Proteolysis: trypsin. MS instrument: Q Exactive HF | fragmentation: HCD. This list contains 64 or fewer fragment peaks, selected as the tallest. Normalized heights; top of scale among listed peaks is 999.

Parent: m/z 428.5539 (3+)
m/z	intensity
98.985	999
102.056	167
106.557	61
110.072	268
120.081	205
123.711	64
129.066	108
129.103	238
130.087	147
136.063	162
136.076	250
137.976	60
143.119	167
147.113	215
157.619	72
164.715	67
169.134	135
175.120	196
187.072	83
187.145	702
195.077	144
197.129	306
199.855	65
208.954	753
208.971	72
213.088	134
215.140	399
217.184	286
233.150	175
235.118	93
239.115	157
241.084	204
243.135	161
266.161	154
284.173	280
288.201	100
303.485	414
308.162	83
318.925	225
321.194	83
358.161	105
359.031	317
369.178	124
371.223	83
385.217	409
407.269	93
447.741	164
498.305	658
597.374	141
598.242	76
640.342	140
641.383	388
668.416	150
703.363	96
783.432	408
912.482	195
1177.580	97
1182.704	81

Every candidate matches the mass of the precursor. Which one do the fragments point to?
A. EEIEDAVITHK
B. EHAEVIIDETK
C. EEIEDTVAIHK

Answer: A, EEIEDAVITHK. b and y ions with a match: 8 for A, 1 for B and 5 for C.

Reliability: confident
Fragment annotation:
  147.113 y1
  284.173 y2
  385.217 y3
  498.305 y4
  597.374 y5
  668.416 y6
  783.432 y7
  912.482 y8
  129.103 y1-H2O
  130.087 y1-NH3
  266.161 y2-H2O
  447.741 y8-H2O^2
  241.084 b2-H2O
  598.242 b5-H2O
  102.056 a1
  358.161 IED internal
  110.072 Imm-H